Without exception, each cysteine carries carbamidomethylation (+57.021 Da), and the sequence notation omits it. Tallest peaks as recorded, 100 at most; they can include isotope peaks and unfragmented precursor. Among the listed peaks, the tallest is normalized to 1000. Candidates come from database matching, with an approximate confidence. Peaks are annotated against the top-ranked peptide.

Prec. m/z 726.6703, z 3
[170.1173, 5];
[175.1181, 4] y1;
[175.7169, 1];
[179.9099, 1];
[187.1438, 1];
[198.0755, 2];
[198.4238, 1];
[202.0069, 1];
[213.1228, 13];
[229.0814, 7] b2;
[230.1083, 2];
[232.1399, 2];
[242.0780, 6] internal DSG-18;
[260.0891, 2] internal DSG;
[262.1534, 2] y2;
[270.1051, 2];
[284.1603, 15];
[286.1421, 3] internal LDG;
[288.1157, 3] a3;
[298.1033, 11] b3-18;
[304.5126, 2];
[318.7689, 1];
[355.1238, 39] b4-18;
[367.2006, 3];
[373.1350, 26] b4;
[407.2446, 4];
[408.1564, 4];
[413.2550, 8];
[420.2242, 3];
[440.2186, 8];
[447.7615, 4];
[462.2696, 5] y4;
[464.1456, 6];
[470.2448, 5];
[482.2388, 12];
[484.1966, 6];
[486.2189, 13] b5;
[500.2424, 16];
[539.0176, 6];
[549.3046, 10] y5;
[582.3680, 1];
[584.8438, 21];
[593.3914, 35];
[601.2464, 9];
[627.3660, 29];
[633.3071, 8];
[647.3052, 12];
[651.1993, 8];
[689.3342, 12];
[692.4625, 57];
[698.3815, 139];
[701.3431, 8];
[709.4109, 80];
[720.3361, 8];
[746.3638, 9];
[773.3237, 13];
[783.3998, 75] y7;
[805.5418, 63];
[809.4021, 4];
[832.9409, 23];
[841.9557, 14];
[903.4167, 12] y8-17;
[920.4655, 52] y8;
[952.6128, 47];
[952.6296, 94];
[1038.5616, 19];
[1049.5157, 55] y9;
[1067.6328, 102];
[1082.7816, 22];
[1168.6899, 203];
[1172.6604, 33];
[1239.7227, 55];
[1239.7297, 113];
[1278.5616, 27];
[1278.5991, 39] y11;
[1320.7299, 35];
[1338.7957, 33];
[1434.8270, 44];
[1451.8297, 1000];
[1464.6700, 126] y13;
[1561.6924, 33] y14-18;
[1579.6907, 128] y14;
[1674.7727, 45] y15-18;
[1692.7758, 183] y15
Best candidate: [Acetyl]-ADSGILDGETQEHSFSSLSR
Confidence: 0.90
Other possibilities: none found
Modified residues: acetylation on the N-terminus; Chemical formula: C90H140N26O37; Theoretical neutral mass: 2176.9873 Da; Intensity explained: 26%; Bonds covered: 13 of 19; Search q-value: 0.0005; From protein: 1-phosphatidylinositol-3-phosphate 5-kinase (LOC112294466, A0A2K1J2P4); Location: 2-21; Taxon: Physcomitrium patens; Observed mass: 2176.989 Da

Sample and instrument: Organism of origin: Physcomitrium patens. Cleavage enzyme: trypsin. For these measurements the instrument was LTQ Orbitrap Velos.